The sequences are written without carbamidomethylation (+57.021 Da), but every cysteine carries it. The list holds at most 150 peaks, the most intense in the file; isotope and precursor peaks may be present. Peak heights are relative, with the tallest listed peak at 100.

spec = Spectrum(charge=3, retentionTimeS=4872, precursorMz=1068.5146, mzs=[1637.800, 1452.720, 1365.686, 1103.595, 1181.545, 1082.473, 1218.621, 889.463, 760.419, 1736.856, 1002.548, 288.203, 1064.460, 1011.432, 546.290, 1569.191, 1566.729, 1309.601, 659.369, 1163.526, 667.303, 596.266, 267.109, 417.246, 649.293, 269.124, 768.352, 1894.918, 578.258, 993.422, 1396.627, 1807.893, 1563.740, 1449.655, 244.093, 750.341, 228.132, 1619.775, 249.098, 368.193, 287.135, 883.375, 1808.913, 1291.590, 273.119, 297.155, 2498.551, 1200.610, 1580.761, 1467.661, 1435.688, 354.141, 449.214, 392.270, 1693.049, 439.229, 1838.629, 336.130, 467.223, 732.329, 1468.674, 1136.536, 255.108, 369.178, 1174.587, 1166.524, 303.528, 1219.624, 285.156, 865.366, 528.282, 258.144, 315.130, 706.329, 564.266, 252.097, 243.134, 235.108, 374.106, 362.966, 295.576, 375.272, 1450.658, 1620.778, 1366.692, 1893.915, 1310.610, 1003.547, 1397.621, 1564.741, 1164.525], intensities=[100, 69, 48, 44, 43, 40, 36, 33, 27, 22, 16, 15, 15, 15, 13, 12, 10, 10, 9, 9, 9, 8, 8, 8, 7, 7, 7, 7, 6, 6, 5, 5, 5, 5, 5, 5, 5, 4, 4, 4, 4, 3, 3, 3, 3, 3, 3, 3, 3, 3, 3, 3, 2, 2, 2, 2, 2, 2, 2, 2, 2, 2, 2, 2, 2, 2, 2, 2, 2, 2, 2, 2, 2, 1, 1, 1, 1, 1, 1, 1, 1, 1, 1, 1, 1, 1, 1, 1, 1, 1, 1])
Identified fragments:
- y2 +LR, 288.203
- y3 +E, 417.246
- y4 +E, 546.290
- y5 +L, 659.369
- y6 +T, 760.419
- y7 +E, 889.463
- y8 +L, 1002.548
- y9 +T, 1103.595
- y10 +D, 1218.621
- y11 +F, 1365.686
- y12 +S, 1452.720
- y13 +Q, 1580.761
- y14 +G, 1637.800
- y15 +V, 1736.856
- y16 +A, 1807.893
- y17 +S, 1894.918
- b2 +EH, 267.109
- b3 +S, 354.141
- b4 +L, 467.223
- b5 +E, 596.266
- b6 +A, 667.303
- b7 +T, 768.352
- b8 +D, 883.375
- b9 +Q, 1011.432
- b10 +A, 1082.473
- b11 +V, 1181.545
- b12 +Q, 1309.601
- b13 +S, 1396.627
- b14 +A, 1467.661
- b15 +V, 1566.729
- y4-H2O, 528.282
- y10-H2O, 1200.610
- y12-NH3, 1435.688
- y13-NH3, 1563.740
- y14-H2O, 1619.775
- b2-H2O, 249.098
- b3-H2O, 336.130
- b4-H2O, 449.214
- b5-H2O, 578.258
- b6-H2O, 649.293
- b7-H2O, 750.341
- b8-H2O, 865.366
- b9-H2O, 993.422
- b10-H2O, 1064.460
- b11-H2O, 1163.526
- b12-H2O, 1291.590
- b14-H2O, 1449.655
- a4, 439.229
- int(VQ), 228.132
- int(SF), 235.108
- int(LE), 243.134
- int(DQ), 244.093
- int(GQS-H2O), 255.108
- int(SAV), 258.144
- int(QSA-H2O), 269.124
- int(GQS), 273.119
- int(VGQ), 285.156
- int(QSA), 287.135
- int(DQA), 315.130
- y8+i, 1003.547
- b11-H2O+i, 1164.525
- y10+i, 1219.624
- b12+i, 1310.610
- y11+i, 1366.692
- b13+i, 1397.621
- b14-H2O+i, 1450.658
- b14+i, 1468.674
- y13-NH3+i, 1564.741
- y14-H2O+i, 1620.778
Best candidate: EHSLEATDQAVQSAVGQSFDTLETLEELR
Chance of being right: 99%
Mods: none
Molecular formula: C135H215N37O53
Theoretical neutral mass: 3202.5266 Da
Precursor error: -1.4 ppm
Measured neutral mass: 3202.522 Da
Residues the ladder does not order: E1-H2, L28-R29

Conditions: Sample species: Schistosoma mansoni. Experimental condition: material: esophageal fragment; time: adult, 45 days after mouse infection. Digestion of the proteins employed trypsin.